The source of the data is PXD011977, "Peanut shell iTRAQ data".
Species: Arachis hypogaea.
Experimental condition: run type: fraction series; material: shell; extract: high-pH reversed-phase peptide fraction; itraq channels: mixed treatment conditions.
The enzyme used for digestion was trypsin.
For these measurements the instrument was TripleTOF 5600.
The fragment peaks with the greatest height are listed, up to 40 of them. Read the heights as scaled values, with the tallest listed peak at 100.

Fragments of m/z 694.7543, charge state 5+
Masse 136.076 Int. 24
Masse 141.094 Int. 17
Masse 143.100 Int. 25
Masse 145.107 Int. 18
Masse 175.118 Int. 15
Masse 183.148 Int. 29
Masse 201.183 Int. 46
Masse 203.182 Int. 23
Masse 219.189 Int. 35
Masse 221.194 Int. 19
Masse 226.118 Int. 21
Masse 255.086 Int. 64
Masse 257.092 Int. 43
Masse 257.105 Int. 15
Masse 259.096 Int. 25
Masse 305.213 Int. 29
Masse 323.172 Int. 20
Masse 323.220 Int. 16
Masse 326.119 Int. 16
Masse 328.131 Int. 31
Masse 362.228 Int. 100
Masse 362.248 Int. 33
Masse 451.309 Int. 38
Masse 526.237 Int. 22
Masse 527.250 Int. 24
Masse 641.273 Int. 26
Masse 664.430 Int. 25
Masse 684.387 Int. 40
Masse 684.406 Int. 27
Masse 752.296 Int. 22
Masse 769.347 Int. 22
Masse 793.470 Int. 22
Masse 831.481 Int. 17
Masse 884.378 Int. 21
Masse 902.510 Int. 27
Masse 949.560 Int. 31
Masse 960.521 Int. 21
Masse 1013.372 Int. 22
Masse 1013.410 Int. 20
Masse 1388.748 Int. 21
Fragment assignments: 175.118 is y1 +R, 526.237 is y4 +YMG, 641.273 is y5 +D, 769.347 is y6 +Q, 884.378 is y7 +D, 1013.410 is y8 +E, 362.228 is b1 +[iTRAQ8plex]-G, 684.406 is b4 +PPQ, 831.481 is b5 +F, 960.521 is b6 +E, 752.296 is y6-NH3, 226.118 is int(PGA), 323.172 is int(PPQ), 136.076 is imm(Y), 305.213 is cleaved tag
Sequence: [iTRAQ8plex]-GPPQFEGPGADAK[iTRAQ8plex]PISLSVEDQDYMGR
Reliability: 0.90
Elemental formula: C138[13C]14H237N39[15N]2O49S
Explained intensity: 37%
Backbone bonds with an ion: 10 of 26
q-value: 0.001
Protein match: Pyrophosphate--fructose 6-phosphate 1-phosphotransferase subunit alpha (PFP-ALPHA, A0A445B0R4)
Residues: 602-628
Specificity: one end was not made by the enzyme